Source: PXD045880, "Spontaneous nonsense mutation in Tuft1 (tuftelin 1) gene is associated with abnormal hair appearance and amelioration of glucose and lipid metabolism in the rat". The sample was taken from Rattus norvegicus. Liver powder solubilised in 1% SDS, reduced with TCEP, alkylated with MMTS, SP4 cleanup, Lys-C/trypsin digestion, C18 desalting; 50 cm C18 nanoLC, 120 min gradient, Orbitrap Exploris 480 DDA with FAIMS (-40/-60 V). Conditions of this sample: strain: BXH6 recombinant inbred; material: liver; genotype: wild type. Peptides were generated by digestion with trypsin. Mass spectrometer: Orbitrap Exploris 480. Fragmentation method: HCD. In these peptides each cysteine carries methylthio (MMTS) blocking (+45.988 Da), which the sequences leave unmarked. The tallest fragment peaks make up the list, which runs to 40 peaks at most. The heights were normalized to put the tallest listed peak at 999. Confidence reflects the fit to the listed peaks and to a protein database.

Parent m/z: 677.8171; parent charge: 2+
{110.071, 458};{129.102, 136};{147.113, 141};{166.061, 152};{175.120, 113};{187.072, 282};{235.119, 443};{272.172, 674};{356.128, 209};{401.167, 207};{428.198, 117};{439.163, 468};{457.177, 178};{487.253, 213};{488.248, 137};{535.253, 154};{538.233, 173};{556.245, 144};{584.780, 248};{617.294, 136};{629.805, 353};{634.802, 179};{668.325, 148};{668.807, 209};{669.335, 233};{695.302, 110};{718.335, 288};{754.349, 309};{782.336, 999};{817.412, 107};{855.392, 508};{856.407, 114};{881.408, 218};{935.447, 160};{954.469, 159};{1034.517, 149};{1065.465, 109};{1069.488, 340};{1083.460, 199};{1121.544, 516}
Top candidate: GEVDVTHESEPR
Estimated confidence: very strong, 99%
PTMs: none | Monoisotopic mass: 1353.6161 Da | Bonds covered: 9 of 11 | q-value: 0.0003 | Source protein: Nudix hydrolase 15 (Nudt15, A0ABK0M5Z8) | Protein's organism: Rattus norvegicus | Neutral mass: 1353.620 Da
Peak identities: y_1 = 175.12, y_2 = 272.17, y_4 = 488.25, y_5 = 617.29, y_6 = 754.35, y_7 = 855.39, y_7^2 = 428.20, y_8 = 954.47, y_9 = 1069.49, y_9^2 = 535.25, y_10^2 = 584.78, b_2 = 187.07, b_4 = 401.17, b_10 = 1083.46, b_10-H2O = 1065.47, p-H2O^2 = 668.81, immonium H = 110.07